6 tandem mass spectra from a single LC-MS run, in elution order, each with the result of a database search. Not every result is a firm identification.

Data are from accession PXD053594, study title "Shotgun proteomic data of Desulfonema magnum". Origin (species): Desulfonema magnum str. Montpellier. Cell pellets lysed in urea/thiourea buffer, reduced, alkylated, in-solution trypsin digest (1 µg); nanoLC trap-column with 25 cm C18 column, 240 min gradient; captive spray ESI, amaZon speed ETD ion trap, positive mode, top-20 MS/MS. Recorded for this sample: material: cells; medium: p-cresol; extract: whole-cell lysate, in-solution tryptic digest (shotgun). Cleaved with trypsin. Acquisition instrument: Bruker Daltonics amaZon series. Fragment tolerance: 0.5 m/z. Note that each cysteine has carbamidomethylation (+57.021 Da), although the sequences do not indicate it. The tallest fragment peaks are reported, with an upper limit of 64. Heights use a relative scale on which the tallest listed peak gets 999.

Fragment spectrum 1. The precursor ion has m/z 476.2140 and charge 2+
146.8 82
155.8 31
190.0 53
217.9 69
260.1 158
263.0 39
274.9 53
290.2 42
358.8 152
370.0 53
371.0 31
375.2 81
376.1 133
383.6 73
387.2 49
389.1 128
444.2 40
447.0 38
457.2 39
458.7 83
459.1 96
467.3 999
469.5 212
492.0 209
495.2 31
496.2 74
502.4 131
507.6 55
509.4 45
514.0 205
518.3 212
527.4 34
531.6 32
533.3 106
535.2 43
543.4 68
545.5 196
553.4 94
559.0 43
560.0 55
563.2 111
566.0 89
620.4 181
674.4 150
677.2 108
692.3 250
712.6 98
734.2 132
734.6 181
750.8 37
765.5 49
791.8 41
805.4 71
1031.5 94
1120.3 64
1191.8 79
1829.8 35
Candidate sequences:
  CGGGGGMDLK, 0.99
Molecular formula: C36H62N12O14S2; Precursor error: +19.4 ppm; Protein's organism: Desulfonema magnum
Peak labels: 146.8: y1, 260.1: y2, 375.2: y3, 563.2: y5, 620.4: y6, 677.2: y7, 734.6: y8, 217.9: b2, 274.9: b3, 389.1: b5, 692.3: b8, 805.4: b9, 358.8: y8-H2O²⁺, 387.2: y9-H2O²⁺, 559.0: b7-H2O, 190.0: a2, 467.3: p-H2O²⁺

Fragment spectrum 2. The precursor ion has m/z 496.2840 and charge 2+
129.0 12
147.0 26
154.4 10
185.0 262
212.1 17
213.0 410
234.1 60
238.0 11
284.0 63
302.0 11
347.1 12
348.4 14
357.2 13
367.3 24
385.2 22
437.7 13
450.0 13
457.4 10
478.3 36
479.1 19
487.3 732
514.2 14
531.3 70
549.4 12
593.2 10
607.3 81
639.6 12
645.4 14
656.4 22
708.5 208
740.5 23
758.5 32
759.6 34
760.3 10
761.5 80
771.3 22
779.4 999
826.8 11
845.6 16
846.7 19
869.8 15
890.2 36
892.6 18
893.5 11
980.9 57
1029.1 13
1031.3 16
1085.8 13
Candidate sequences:
  VLATEMLSK, 0.99
Molecular formula: C43H78N10O14S; Precursor error: +11.6 ppm; Protein's organism: Desulfonema magnum
Peak labels: 147.0: y1, 234.1: y2, 478.3: y4, 607.3: y5, 708.5: y6, 779.4: y7, 213.0: b2, 284.0: b3, 385.2: b4, 758.5: b7, 761.5: y7-H2O, 367.3: b4-H2O, 740.5: b7-H2O, 185.0: a2, 487.3: p-H2O²⁺

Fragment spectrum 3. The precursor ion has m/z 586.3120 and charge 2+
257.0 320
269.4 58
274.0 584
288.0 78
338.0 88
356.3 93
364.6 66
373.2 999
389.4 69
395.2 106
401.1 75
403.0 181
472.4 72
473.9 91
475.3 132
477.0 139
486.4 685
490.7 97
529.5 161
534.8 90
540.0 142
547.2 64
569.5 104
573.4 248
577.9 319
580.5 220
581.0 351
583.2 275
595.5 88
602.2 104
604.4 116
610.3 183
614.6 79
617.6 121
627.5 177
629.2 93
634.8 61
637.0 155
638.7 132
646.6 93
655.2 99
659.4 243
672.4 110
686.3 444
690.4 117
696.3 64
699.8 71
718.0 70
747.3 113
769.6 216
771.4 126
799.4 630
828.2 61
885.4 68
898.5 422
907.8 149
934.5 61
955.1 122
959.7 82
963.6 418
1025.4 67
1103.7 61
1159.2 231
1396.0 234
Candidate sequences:
  LCEAIVIPEK, 0.95
Molecular formula: C52H90N12O16S; Precursor error: -19.1 ppm; Protein's organism: Desulfonema magnum
Peak labels: 373.2: y3, 486.4: y4, 769.6: y7, 898.5: y8, 274.0: b2, 403.0: b3, 686.3: b6, 799.4: b7, 1025.4: b9, 356.3: y3-NH3, 771.4: a7

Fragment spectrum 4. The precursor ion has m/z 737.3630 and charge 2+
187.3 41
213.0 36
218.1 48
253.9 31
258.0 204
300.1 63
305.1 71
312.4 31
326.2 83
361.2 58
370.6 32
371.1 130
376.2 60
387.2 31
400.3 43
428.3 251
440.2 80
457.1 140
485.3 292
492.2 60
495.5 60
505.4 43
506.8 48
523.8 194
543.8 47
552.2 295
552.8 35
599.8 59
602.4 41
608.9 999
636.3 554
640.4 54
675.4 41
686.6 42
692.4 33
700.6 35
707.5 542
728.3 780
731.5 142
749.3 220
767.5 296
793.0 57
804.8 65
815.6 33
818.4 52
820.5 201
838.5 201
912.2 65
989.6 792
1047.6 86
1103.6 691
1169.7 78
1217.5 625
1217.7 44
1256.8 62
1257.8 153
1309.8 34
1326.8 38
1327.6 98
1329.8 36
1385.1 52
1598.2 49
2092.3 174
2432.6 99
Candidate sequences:
  AWLGGPGQAPYASAK, 0.99
Molecular formula: C68H100N18O19; Precursor error: -20.2 ppm; Protein's organism: Desulfonema magnum
Peak labels: 218.1: y2, 305.1: y3, 376.2: y4, 636.3: y6, 707.5: y7, 989.6: y10, 495.5: y10²⁺, 523.8: y11²⁺, 1103.6: y12, 552.2: y12²⁺, 608.9: y13²⁺, 258.0: b2, 371.1: b3, 428.3: b4, 485.3: b5, 767.5: b8, 838.5: b9, 1169.7: b12, 1256.8: b13, 1327.6: b14, 818.4: y8-NH3, 599.8: y13-H2O²⁺, 749.3: b8-H2O, 820.5: b9-H2O, 1309.8: b14-H2O, 400.3: a4, 457.1: a5, 728.3: p-H2O²⁺

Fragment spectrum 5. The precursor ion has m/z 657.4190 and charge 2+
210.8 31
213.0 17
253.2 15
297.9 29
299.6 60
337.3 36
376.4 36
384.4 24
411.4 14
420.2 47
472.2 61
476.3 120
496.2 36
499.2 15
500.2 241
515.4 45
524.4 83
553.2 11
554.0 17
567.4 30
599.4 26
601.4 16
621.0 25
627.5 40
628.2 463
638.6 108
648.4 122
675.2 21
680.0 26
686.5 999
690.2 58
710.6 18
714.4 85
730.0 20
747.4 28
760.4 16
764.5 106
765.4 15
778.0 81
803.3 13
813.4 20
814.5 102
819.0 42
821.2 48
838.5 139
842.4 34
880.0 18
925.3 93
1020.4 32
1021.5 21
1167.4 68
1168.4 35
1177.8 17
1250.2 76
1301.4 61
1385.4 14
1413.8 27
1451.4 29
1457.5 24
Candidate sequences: not identified

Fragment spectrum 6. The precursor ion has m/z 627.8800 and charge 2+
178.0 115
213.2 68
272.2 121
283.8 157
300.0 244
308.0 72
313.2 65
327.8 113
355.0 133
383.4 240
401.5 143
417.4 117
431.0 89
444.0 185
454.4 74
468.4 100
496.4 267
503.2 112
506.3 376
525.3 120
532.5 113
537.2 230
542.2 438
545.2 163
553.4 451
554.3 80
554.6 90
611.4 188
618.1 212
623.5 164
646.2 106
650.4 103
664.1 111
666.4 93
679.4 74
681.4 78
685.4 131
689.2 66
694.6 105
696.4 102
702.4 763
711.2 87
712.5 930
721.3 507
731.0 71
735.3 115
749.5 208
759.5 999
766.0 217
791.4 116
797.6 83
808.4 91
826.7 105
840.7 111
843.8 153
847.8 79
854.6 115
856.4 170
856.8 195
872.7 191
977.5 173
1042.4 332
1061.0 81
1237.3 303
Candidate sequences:
  LVVAIGPVPMMK, 0.95
Molecular formula: C58H103N13O13S2; Precursor error: +17.1 ppm; Protein's organism: Desulfonema magnum
Peak labels: 506.3: y4, 702.4: y6, 759.5: y7, 213.2: b2, 383.4: b4, 496.4: b5, 553.4: b6, 650.4: b7, 749.5: b8, 685.4: y6-NH3, 468.4: a5, 554.3: b6 isotope